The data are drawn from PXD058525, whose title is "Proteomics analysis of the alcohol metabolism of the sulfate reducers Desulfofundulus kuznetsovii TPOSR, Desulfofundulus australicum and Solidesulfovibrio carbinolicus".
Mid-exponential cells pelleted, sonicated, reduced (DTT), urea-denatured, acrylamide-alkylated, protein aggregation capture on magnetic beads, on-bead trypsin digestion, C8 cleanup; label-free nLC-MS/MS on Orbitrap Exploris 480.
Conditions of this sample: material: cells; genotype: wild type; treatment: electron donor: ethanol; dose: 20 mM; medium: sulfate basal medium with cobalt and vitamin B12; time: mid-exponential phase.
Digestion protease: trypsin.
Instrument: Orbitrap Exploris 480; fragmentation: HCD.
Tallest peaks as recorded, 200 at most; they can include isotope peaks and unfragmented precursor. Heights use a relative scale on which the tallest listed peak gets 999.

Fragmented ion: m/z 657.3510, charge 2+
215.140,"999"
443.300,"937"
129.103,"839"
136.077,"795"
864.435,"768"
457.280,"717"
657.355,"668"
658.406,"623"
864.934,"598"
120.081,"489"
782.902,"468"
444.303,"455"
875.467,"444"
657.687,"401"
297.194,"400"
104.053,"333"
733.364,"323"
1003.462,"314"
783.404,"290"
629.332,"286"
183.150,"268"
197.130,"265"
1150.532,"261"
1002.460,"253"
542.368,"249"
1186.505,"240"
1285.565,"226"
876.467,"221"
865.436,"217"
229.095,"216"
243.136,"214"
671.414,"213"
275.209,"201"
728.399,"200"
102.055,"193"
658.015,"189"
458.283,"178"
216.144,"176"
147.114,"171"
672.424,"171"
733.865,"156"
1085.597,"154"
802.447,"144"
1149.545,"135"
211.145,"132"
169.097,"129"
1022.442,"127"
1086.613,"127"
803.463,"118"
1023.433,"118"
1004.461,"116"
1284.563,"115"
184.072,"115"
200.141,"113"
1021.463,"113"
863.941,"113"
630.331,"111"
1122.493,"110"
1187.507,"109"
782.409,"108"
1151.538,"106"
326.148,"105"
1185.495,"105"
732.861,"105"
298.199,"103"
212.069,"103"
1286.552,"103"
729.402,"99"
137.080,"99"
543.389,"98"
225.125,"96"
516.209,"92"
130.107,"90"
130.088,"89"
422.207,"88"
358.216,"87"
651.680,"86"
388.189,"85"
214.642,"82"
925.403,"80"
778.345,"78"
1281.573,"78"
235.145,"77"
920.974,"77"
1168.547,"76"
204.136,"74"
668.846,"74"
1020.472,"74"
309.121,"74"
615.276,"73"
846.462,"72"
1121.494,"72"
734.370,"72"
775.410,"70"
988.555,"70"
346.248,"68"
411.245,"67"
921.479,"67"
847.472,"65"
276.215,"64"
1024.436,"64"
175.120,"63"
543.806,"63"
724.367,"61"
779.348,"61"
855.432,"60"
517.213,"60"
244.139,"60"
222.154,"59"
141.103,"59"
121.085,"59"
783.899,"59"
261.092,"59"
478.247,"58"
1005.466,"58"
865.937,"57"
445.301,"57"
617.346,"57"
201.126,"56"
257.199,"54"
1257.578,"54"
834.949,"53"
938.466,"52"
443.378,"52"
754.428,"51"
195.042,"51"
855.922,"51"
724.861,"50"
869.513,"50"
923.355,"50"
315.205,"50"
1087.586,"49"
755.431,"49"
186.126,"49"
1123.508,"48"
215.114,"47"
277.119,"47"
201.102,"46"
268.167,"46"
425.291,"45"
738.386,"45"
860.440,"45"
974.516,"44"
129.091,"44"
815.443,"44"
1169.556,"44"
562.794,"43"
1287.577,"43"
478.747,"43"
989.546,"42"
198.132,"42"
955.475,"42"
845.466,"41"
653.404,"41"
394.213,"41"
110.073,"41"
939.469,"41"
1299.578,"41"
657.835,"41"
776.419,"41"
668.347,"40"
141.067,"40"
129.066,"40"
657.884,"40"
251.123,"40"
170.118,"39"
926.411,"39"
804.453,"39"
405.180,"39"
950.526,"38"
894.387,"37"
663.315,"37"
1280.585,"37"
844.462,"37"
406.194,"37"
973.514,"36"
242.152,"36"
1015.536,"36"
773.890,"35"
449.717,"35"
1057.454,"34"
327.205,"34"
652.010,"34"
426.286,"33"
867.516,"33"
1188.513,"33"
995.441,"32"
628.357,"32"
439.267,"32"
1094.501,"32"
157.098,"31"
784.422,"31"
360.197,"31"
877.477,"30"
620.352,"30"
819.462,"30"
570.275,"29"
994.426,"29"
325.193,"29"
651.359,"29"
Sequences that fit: {"NNPIFVGDPGVGK": 0.99}
Modifications: none | Precursor mass error: +7.5 ppm | Backbone bonds with an ion: 8 of 12 | From protein: ATP-dependent Clp protease ATP-binding subunit ClpA (clpA, A0A4P6HKV8) | Protein positions: 204-216 | Measured neutral mass: 1312.687 Da | Stretches of unproven order: G7-D8, P9-V11
Fragment annotation: 120.081 immonium F | 121.085 immonium F M+1 | 129.103 y1-H2O | 130.088 y1-NH3 | 130.107 y1-H2O M+1 | 147.114 y1 | 186.126 y2-H2O | 201.102 a2 | 204.136 y2 | 212.069 b2-NH3 | 229.095 b2 | 309.121 b3-NH3 | 326.148 b3 | 358.216 int. PIF | 422.207 b4-NH3 | 457.280 y5 | 458.283 y5 M+1 | 629.332 y7 | 630.331 y7 M+1 | 657.355 p(2+) | 668.347 b6-NH3 | 728.399 y8 | 729.402 y8 M+1 | 875.467 y9 | 876.467 y9 M+1 | 877.477 y9 M+2 | 988.555 y10 | 1085.597 y11
Another precursor seems to contribute: ELYVERDDFMEVPAKK (3+), giving 243.136 b2 | 275.209 y2 | 346.248 y3 | 443.300 y4 | 542.368 y5 | 671.414 y6 | 1020.472 b8